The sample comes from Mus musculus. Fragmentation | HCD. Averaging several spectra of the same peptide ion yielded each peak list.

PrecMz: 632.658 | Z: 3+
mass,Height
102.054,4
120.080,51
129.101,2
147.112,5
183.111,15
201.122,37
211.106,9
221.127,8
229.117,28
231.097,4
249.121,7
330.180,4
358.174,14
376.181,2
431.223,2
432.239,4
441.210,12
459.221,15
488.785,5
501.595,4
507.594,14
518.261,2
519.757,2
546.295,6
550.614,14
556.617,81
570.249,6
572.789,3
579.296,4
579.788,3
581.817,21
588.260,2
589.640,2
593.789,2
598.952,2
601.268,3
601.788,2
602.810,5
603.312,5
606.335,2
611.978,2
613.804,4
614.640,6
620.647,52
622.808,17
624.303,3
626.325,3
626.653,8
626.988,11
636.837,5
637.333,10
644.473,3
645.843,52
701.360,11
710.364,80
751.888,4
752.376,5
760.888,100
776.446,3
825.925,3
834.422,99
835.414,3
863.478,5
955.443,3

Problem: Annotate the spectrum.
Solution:
147.112 y1
606.335 y5
776.446 y7
863.478 y8
432.239 y8(2+)
488.785 y9(2+)
546.295 y10(2+)
581.817 y11(2+)
645.843 y12(2+)
710.364 y13(2+)
760.888 y14(2+)
507.594 y14(3+)
834.422 y15(2+)
556.617 y15(3+)
589.640 y16(3+)
229.117 b2
376.181 b3
129.101 y1-18
636.837 y12-18(2+)
637.333 y12-17(2+)
701.360 y13-18(2+)
751.888 y14-18(2+)
752.376 y14-17(2+)
211.106 b2-18
358.174 b3-18
459.221 b4-18
588.260 b5-18
102.054 a1
201.122 a2
626.653 prec-18(3+)
221.127 int FT-28
231.097 int TE
249.121 int FT
120.080 imm. F
626.988 prec-18(3+) isotope

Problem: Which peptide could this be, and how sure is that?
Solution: EVFTEQADLSGITETKK
P(correct): 0.99